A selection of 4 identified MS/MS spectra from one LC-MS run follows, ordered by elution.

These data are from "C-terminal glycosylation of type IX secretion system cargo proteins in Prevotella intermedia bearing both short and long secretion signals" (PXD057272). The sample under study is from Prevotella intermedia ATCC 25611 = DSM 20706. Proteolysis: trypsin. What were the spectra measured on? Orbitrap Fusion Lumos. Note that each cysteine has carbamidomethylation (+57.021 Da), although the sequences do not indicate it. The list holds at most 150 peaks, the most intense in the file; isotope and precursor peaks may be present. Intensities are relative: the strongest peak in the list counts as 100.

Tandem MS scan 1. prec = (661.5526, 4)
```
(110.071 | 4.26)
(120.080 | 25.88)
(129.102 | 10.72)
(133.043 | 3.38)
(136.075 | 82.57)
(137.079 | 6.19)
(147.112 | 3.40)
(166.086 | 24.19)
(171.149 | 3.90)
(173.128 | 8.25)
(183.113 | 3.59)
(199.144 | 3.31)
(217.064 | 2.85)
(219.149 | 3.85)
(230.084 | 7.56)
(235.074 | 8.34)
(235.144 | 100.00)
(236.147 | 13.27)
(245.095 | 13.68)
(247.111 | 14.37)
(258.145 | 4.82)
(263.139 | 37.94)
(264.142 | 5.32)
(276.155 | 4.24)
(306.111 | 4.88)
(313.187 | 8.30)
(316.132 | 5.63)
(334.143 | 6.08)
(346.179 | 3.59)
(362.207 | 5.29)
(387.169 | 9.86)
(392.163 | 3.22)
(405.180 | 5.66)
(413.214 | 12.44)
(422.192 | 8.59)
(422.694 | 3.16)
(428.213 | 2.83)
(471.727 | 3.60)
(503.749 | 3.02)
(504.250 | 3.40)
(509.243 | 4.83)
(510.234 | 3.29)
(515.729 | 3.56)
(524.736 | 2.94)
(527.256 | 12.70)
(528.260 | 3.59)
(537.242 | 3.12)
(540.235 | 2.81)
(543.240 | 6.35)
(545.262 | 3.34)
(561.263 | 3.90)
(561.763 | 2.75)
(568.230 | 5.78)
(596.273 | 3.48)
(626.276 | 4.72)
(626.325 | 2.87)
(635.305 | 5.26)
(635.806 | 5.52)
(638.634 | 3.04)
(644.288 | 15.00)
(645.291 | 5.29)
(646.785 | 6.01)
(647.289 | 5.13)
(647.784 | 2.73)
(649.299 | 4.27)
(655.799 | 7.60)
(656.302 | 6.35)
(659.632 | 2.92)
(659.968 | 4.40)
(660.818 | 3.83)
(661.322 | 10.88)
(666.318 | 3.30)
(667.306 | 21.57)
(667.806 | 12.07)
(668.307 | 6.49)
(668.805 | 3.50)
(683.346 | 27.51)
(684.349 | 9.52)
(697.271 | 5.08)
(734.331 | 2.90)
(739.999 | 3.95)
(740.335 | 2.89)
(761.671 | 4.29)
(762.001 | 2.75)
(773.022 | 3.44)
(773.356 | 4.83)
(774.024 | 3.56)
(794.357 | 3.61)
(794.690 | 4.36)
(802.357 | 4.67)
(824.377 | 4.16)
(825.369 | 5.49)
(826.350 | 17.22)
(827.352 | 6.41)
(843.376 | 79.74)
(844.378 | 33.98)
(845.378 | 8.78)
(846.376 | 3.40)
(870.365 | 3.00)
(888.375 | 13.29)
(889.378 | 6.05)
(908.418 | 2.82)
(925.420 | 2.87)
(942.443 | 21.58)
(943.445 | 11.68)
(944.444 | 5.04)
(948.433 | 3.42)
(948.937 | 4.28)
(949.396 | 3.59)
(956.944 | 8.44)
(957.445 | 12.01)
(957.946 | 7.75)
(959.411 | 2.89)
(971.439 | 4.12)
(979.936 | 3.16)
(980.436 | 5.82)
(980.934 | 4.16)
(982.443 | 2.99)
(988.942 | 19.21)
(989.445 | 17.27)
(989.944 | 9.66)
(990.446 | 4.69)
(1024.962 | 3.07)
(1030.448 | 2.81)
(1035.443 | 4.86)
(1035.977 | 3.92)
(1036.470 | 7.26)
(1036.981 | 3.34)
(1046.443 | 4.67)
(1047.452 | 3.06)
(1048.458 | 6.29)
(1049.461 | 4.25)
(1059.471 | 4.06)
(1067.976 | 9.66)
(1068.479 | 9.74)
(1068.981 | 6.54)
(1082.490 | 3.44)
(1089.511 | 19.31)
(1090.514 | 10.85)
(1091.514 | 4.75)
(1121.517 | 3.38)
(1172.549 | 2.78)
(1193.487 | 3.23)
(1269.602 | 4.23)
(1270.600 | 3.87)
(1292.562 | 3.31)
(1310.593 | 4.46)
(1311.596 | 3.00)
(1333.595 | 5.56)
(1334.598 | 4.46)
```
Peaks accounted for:
147.112 → y(1)
276.155 → y(2)
413.214 → y(3)
527.256 → y(4)
626.325 → y(5)
683.346 → y(6)
843.376 → y(7)
422.192 → y(7)^2
942.443 → y(8)
471.727 → y(8)^2
1089.511 → y(9)
545.262 → y(9)^2
1333.595 → y(11)
988.942 → y(17)^2
659.632 → y(17)^3
1067.976 → y(19)^2
794.357 → y(21)^3
263.139 → b(2)
362.207 → b(3)
509.243 → b(4)
596.273 → b(5)
667.306 → b(6)
1310.593 → b(12)
655.799 → b(12)^2
129.102 → y(1)-H2O
258.145 → y(2)-H2O
510.234 → y(4)-NH3
666.318 → y(6)-NH3
825.369 → y(7)-H2O
826.350 → y(7)-NH3
925.420 → y(8)-NH3
1172.549 → y(10)-CH4SO
1269.602 → y(11)-CH4SO
956.944 → y(17)-CH4SO^2
979.936 → y(17)-H2O^2
980.436 → y(17)-NH3^2
1035.977 → y(19)-CH4SO^2
1059.471 → y(19)-NH3^2
649.299 → b(6)-H2O
235.144 → a(2)
171.149 → int. VV-CO
199.144 → int. VV
217.064 → int. M(ox)S-H2O
235.074 → int. M(ox)S
245.095 → int. PM(ox)
247.111 → int. VM(ox)
306.111 → int. M(ox)SA
313.187 → int. PSK
316.132 → int. VM(ox)S-H2O
334.143 → int. VM(ox)S
346.179 → int. VVM(ox)
392.163 → int. PM(ox)F
405.180 → int. VM(ox)SA
428.213 → int. PSKD
543.240 → int. PSKDD
644.288 → int. PSKDDT
110.071 → imm(H)
120.080 → imm(F)
133.043 → imm(C(cam))
136.075 → imm(Y)
137.079 → imm(Y) iso1
236.147 → a(2) iso1
264.142 → b(2) iso1
422.694 → y(7)^2 iso1
528.260 → y(4) iso1
645.291 → int. PSKDDT iso1
656.302 → b(12)^2 iso1
659.968 → y(17)^3 iso1
668.307 → b(6) iso1
684.349 → y(6) iso1
794.690 → y(21)^3 iso1
827.352 → y(7)-NH3 iso1
844.378 → y(7) iso1
845.378 → y(7) iso2
846.376 → y(7) iso3
943.445 → y(8) iso1
944.444 → y(8) iso2
957.445 → y(17)-CH4SO^2 iso1
957.946 → y(17)-CH4SO^2 iso2
980.934 → y(17)-NH3^2 iso1
989.445 → y(17)^2 iso1
989.944 → y(17)^2 iso2
990.446 → y(17)^2 iso3
1068.479 → y(19)^2 iso1
1068.981 → y(19)^2 iso2
1090.514 → y(9) iso1
1091.514 → y(9) iso2
1270.600 → y(11)-CH4SO iso1
1311.596 → b(12) iso1
1334.598 → y(11) iso1
Assignment: YVVM(ox)SAPSKDDTPM(ox)FVCGVNHEK
Match confidence: confident

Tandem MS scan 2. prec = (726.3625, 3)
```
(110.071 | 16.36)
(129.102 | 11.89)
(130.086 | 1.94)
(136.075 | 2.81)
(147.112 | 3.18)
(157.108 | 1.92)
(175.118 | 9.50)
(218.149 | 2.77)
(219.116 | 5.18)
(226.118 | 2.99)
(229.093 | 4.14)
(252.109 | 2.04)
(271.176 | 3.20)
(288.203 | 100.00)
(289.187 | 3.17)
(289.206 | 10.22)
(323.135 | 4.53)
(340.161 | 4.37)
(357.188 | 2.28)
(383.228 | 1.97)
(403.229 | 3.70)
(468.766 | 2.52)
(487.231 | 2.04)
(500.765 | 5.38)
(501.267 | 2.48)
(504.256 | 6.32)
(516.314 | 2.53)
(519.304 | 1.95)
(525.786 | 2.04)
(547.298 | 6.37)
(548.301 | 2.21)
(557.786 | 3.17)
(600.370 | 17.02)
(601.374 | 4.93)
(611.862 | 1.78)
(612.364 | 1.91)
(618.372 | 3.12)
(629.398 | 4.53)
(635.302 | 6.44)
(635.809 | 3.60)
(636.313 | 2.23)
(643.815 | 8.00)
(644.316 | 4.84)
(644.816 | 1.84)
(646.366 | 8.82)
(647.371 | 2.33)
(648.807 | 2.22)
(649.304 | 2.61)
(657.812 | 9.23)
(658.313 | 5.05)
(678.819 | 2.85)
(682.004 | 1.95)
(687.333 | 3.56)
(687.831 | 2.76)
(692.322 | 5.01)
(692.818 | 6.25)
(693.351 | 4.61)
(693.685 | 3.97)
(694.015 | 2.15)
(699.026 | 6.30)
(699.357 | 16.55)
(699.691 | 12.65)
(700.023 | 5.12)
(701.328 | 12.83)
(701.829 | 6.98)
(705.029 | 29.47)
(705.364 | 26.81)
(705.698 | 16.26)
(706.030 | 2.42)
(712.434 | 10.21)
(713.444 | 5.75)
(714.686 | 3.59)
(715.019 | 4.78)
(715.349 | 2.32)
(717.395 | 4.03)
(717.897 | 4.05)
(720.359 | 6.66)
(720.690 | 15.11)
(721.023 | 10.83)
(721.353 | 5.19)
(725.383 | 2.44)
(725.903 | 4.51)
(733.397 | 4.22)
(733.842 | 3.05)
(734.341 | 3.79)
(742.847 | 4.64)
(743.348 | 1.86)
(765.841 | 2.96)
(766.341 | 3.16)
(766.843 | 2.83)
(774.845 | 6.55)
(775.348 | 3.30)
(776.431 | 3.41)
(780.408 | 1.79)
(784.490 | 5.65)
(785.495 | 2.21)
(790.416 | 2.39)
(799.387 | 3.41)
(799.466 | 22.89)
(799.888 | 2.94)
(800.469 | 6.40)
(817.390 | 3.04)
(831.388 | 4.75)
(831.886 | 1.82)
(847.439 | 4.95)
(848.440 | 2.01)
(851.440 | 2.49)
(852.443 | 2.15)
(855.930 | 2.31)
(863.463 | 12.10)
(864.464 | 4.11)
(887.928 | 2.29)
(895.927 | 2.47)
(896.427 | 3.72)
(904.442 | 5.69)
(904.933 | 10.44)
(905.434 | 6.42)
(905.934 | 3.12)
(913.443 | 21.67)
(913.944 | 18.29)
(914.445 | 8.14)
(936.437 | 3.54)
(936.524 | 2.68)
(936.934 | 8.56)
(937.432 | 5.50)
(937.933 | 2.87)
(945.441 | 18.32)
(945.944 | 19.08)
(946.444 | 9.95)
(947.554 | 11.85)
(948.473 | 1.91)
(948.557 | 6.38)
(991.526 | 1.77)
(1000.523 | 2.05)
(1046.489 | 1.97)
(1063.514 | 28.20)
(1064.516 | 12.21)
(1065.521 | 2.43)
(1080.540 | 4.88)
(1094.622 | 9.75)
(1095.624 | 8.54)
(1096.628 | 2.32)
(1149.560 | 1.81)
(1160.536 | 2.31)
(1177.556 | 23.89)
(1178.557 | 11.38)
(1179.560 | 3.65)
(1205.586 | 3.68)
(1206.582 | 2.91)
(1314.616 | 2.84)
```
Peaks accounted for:
175.118 → y(1)
288.203 → y(2)
403.229 → y(3)
516.314 → y(4)
629.398 → y(5)
776.431 → y(6)
863.463 → y(7)
1000.523 → y(8)
500.765 → y(8)^2
557.786 → y(9)^2
547.298 → b(5)
646.366 → b(6)
733.397 → b(7)
790.416 → b(8)
847.439 → b(9)
1063.514 → b(11)
1177.556 → b(12)
1314.616 → b(13)
657.812 → b(13)^2
701.328 → b(14)^2
774.845 → b(15)^2
831.388 → b(16)^2
887.928 → b(17)^2
945.441 → b(18)^2
157.108 → y(1)-H2O
271.176 → y(2)-NH3
612.364 → y(5)-NH3
712.434 → y(6)-CH4SO
799.466 → y(7)-CH4SO
936.524 → y(8)-CH4SO
468.766 → y(8)-CH4SO^2
525.786 → y(9)-CH4SO^2
1046.489 → b(11)-NH3
1160.536 → b(12)-NH3
648.807 → b(13)-H2O^2
649.304 → b(13)-NH3^2
692.322 → b(14)-H2O^2
692.818 → b(14)-NH3^2
765.841 → b(15)-H2O^2
936.437 → b(18)-H2O^2
936.934 → b(18)-NH3^2
519.304 → a(5)
618.372 → a(6)
1149.560 → a(12)
705.029 → p-CH4SO^3
720.359 → p-H2O^3
720.690 → p-NH3^3
252.109 → int. NH
110.071 → imm(H)
136.075 → imm(Y)
289.206 → y(2) iso1
501.267 → y(8)^2 iso1
548.301 → b(5) iso1
647.371 → b(6) iso1
658.313 → b(13)^2 iso1
701.829 → b(14)^2 iso1
705.364 → p-CH4SO^3 iso1
705.698 → p-CH4SO^3 iso2
706.030 → p-CH4SO^3 iso3
713.444 → y(6)-CH4SO iso1
721.023 → p-NH3^3 iso1
721.353 → p-NH3^3 iso2
766.341 → b(15)-H2O^2 iso1
766.843 → b(15)-H2O^2 iso2
775.348 → b(15)^2 iso1
800.469 → y(7)-CH4SO iso1
831.886 → b(16)^2 iso1
848.440 → b(9) iso1
864.464 → y(7) iso1
937.432 → b(18)-NH3^2 iso1
937.933 → b(18)-NH3^2 iso2
945.944 → b(18)^2 iso1
946.444 → b(18)^2 iso2
1064.516 → b(11) iso1
1065.521 → b(11) iso2
1178.557 → b(12) iso1
1179.560 → b(12) iso2
Assignment: RGYGIVSGGTDNHSM(ox)LLDLR
Match confidence: confident
Looks chimeric with: NNKFYAIPTIAAK (2+, m/z 725.90): y(1) 147.112, y(2) 218.149, b(2) 229.093, y(3) 289.187, b(3) 357.188, b(4) 504.256, y(6) 600.370, y(8) 784.490, b(7) 851.440, y(9) 947.554, y(10) 1094.622

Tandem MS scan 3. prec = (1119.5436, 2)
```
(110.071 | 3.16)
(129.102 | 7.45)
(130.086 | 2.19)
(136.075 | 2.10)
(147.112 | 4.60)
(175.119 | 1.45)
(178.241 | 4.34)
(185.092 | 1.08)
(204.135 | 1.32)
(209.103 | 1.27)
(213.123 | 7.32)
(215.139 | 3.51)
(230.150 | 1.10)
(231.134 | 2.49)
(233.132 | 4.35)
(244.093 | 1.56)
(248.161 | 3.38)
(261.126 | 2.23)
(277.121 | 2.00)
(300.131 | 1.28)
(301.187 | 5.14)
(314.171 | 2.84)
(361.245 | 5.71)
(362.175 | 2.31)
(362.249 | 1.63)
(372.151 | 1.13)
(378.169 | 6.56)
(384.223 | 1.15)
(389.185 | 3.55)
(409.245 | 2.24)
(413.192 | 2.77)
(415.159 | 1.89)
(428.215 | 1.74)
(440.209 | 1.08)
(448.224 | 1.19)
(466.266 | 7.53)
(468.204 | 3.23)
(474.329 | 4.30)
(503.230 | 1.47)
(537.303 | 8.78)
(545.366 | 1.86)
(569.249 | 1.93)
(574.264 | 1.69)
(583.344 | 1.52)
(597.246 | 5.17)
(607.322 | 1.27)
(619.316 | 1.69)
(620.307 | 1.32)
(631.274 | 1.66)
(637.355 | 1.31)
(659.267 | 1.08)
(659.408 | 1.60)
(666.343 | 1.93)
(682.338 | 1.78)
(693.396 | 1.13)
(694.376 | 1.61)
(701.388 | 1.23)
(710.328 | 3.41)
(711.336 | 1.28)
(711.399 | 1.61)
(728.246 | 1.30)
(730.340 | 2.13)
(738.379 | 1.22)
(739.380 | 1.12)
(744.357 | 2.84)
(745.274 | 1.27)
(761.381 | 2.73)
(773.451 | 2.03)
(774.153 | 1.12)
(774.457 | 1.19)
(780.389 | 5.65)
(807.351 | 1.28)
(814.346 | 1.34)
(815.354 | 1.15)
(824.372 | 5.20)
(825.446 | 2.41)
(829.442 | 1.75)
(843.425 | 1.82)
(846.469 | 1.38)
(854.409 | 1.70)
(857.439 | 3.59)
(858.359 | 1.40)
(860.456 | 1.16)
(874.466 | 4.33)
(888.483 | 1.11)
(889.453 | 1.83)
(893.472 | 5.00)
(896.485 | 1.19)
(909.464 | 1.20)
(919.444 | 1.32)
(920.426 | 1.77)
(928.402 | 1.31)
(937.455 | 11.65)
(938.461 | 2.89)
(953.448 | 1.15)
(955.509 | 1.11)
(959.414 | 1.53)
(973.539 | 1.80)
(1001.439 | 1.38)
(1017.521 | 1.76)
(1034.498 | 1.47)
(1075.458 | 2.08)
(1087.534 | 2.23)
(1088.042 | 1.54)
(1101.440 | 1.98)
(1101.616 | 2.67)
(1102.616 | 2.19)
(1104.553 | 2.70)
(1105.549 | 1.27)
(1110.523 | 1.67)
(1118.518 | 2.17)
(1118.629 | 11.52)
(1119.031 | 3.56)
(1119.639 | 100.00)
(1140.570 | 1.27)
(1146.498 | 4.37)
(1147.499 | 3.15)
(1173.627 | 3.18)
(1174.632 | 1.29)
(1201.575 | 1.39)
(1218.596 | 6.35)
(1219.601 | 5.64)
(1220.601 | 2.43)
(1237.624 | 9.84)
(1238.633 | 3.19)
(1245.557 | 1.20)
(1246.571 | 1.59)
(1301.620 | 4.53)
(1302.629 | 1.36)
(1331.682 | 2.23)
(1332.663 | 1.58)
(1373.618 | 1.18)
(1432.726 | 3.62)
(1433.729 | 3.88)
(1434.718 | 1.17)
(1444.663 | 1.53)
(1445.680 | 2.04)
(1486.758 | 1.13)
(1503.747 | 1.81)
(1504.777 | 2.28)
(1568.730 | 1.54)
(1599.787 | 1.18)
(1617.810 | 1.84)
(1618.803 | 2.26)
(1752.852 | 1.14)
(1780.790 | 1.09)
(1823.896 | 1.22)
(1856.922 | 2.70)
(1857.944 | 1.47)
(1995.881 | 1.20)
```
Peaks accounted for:
147.112 → y(1)
204.135 → y(2)
301.187 → y(3)
448.224 → y(4)
889.453 → y(9)
1301.620 → y(13)
468.204 → b(4)
597.246 → b(5)
710.328 → b(6)
824.372 → b(7)
937.455 → b(8)
1034.498 → b(9)
129.102 → y(1)-H2O
130.086 → y(1)-NH3
384.223 → y(4)-CH4SO
825.446 → y(9)-CH4SO
896.485 → y(10)-CH4SO
1140.570 → y(12)-CH4SO
1237.624 → y(13)-CH4SO
1752.852 → y(17)-H2O
807.351 → b(7)-NH3
919.444 → b(8)-H2O
920.426 → b(8)-NH3
440.209 → a(4)
569.249 → a(5)
682.338 → a(6)
909.464 → a(8)
1087.534 → p-CH4SO^2
1110.523 → p-H2O^2
110.071 → imm(H)
711.336 → b(6) iso1
938.461 → b(8) iso1
1088.042 → p-CH4SO^2 iso1
1238.633 → y(13)-CH4SO iso1
1302.629 → y(13) iso1
Assignment: CGLHEINLPPM(ox)APGSSIM(ox)PGK
Match confidence: confident

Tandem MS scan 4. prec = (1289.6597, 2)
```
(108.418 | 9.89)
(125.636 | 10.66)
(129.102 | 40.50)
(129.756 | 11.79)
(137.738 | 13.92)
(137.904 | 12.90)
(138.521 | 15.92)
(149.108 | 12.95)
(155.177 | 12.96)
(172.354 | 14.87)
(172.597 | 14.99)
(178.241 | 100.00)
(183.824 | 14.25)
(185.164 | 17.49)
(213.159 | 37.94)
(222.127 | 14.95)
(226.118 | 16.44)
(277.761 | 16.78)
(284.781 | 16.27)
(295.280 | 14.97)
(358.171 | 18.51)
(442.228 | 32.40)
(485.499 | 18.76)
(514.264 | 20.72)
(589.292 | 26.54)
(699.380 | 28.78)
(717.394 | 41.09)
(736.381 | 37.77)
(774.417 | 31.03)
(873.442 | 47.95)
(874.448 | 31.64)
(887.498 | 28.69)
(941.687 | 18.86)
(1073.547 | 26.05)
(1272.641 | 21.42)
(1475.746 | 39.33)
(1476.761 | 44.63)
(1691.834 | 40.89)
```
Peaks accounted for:
736.381 → y(7)
873.442 → y(8)
1073.547 → y(10)
1475.746 → y(14)
1691.834 → y(16)
213.159 → b(2)
442.228 → b(4)
717.394 → b(6)
774.417 → b(7)
887.498 → b(8)
129.102 → y(1)-H2O
699.380 → b(6)-H2O
185.164 → a(2)
358.171 → int. NDK
874.448 → y(8) iso1
1476.761 → y(14) iso1
Assignment: VLNDKFGITDGLMTTVHSTTATQK
Match confidence: probable